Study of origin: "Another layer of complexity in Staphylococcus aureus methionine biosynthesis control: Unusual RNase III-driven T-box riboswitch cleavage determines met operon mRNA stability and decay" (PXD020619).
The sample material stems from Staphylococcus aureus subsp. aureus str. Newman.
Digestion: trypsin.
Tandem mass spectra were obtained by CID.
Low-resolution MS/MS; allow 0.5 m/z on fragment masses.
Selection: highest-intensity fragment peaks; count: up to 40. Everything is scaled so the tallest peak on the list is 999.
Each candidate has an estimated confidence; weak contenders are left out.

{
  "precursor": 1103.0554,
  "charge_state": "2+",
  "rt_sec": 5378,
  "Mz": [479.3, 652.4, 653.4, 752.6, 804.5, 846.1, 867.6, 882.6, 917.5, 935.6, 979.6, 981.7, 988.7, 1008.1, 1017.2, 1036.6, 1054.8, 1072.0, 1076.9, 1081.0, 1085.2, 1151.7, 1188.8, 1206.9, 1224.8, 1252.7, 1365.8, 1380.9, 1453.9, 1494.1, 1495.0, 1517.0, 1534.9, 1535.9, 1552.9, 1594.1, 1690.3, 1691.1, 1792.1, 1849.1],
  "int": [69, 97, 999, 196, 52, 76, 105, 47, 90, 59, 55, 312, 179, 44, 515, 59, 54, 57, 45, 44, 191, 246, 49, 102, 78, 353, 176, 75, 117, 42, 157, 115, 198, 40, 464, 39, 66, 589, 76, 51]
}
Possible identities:
* TAGPSTPVEITGINDVPQAGDR[Label:13C(6)15N(4)], probability 0.99
Modified residues: a heavy SILAC label on R22
Intensity explained: 83%
Bond coverage: 14 of 21
Species: Staphylococcus aureus
Precursor neutral mass: 2204.096 Da
Order not fixed by the main ion series: T1-A2, P4-S5, G12-I13, P17-A19, G20-R22
Peaks accounted for:
653.4: y6
752.6: y7
846.1: y16++
867.6: y8
935.6: b10-H2O
979.6: y19-H2O++
981.7: y9
988.7: y19++
1008.1: y20-H2O++
1017.2: y20++
1036.6: b11-H2O
1054.8: b11
1151.7: y11
1206.9: b13-H2O
1224.8: b13
1252.7: y12
1365.8: y13
1453.9: b15
1495.0: y14
1534.9: b16-H2O
1552.9: b16
1594.1: y15
1691.1: y16
1792.1: y17
1849.1: b19